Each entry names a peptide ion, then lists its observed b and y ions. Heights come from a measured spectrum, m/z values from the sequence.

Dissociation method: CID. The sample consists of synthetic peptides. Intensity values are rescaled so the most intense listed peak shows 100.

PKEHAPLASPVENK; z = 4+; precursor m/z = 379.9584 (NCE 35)
113.5811	1	b2 2+
131.0815	1	y2 2+
147.1128	1	y1
178.1024	1	b3 2+
195.6028	1	y3 2+
226.1550	1	b2
245.1370	1	y4 2+
246.6319	1	b4 2+
258.4817	1	b7 3+
261.1557	5	y2
282.1505	5	b5 2+
282.1607	5	b8 3+
293.6634	100	y5 2+
311.1714	18	b9 3+
330.6768	1	b6 2+
343.5223	24	b10 3+
355.1976	1	b3
376.5451	1	b11 3+
387.2189	2	b7 2+
390.1983	43	y3
419.5593	3	b12 3+
422.7374	31	b8 2+
429.2400	1	y8 2+
431.2262	11	y12 3+
457.5736	34	b13 3+
466.2534	93	b9 2+
477.7664	2	y9 2+
489.2667	17	y4
492.2565	1	b4
513.2849	1	y10 2+
514.7798	22	b10 2+
563.2936	1	b5
564.3140	3	b11 2+
581.8144	1	y11 2+
586.3195	22	y5
628.8353	1	b12 2+
646.3357	1	y12 2+
660.3464	1	b6
673.3515	1	y6
710.3832	1	y13 2+
744.3887	1	y7
773.4304	1	b7
844.4676	1	b8
931.4996	1	b9

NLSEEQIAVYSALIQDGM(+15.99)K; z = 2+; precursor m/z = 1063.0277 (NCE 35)
351.1697	3	y3
444.2089	1	b4
466.1966	8	y4
489.7499	1	y9 2+
571.2816	1	y10 2+
573.2515	3	b5
594.2552	15	y5
656.3343	1	y12 2+
701.3101	6	b6
707.3392	22	y6
776.9056	1	y14 2+
814.3941	19	b7
820.4233	24	y7
841.4269	2	y15 2+
885.4312	15	b8
891.4604	22	y8
905.9482	2	y16 2+
949.4642	12	y17 2+
978.4924	56	y9
984.4996	35	b9
1006.0062	3	y18 2+
1141.5558	100	y10
1147.5630	21	b10
1234.5950	11	b11
1240.6241	41	y11
1305.6321	7	b12
1311.6613	72	y12
1418.7162	20	b13
1424.7454	16	y13
1531.8003	23	b14
1552.8040	6	y14
1659.8589	5	b15
1681.8466	5	y15
1774.8857	4	b16
1810.8892	2	y16
1831.9072	1	b17
1897.9211	1	y17
1978.9426	2	b18

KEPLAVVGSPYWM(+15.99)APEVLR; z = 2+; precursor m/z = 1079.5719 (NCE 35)
355.1976	1	b3
387.2714	3	y3
441.2582	1	b9 2+
468.2816	3	b4
489.7846	1	b10 2+
516.3140	1	y4
539.3188	7	b5
571.3162	1	b11 2+
613.3668	20	y5
638.3872	16	b6
639.3210	5	y10 2+
664.3559	1	b12 2+
684.4039	16	y6
711.3477	1	y12 2+
737.4556	29	b7
760.8820	1	y13 2+
773.3922	1	b14 2+
794.4771	14	b8
810.4161	3	y14 2+
831.4393	9	y7
881.5091	32	b9
886.4398	1	b16 2+
902.4767	1	y16 2+
935.9741	2	b17 2+
951.0031	50	y17 2+
978.5618	2	b10
992.5161	1	b18 2+
1015.5244	8	y18 2+
1017.5186	13	y8
1141.6252	5	b11
1180.5819	4	y9
1277.6348	84	y10
1327.7045	6	b12
1364.6667	32	y11
1421.6882	100	y12
1474.7399	5	b13
1520.7566	56	y13
1545.7770	7	b14
1619.8251	19	y14
1642.8298	1	b15
1690.8622	9	y15
1771.8723	1	b16
1803.9462	1	y16
1870.9408	1	b17
1900.9990	3	y17
1984.0249	3	b18

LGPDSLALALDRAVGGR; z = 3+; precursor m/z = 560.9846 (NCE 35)
171.1128	3	b2
175.1190	1	y1
230.1373	1	y5 2+
232.1404	1	y2
268.1656	1	b3
289.1619	2	y3
308.1879	7	y6 2+
365.7014	3	y7 2+
383.1925	7	b4
388.2303	3	y4
422.2434	6	y8 2+
457.7620	17	y9 2+
459.2674	3	y5
470.2245	5	b5
514.3040	26	y10 2+
549.8226	37	y11 2+
583.3086	3	b6
606.3646	22	y12 2+
611.8431	4	b12 2+
615.3685	1	y6
647.3617	2	b13 2+
649.8806	32	y13 2+
654.3457	3	b7
696.8959	1	b14 2+
707.3940	25	y14 2+
725.4066	1	b15 2+
755.9205	87	y15 2+
767.4298	3	b8
784.4312	100	y16 2+
838.4669	1	b9
843.4796	1	y8
914.5167	1	y9
951.5510	1	b10
1066.5779	1	b11

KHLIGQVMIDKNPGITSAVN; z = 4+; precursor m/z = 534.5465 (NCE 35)
183.7884	1	b5 3+
190.1263	1	b3 2+
226.4746	1	b6 3+
232.1292	4	y2
266.1612	1	b2
303.1663	1	y3
303.1776	1	b8 3+
339.2083	2	b6 2+
340.8723	1	b9 3+
379.2146	1	b10 3+
379.2452	1	b3
388.7425	3	b7 2+
390.1983	1	y4
454.2628	9	b8 2+
459.9272	3	b12 3+
491.2460	13	y5
492.2781	5	b13 3+
492.3293	5	b4
500.7747	3	y10 2+
510.8048	9	b9 2+
511.2853	11	b14 3+
548.9800	3	b15 3+
549.3508	7	b5
558.2882	4	y11 2+
568.3182	4	b10 2+
582.6625	17	b16 3+
604.3301	2	y6
614.8303	6	y12 2+
632.3657	5	b11 2+
661.3515	2	y7
677.4093	3	b6
680.3505	4	y13 2+
689.3872	7	b12 2+
729.8847	1	y14 2+
737.9136	3	b13 2+
758.4043	2	y8
766.4243	5	b14 2+
776.4777	2	b7
822.9664	4	b15 2+
872.4472	1	y9
873.4902	3	b16 2+
917.0062	2	b17 2+
935.5088	1	y18 2+
952.5248	100	b18 2+
1000.5422	1	y10
1020.6023	1	b9
1135.6293	1	b10
1228.6532	1	y12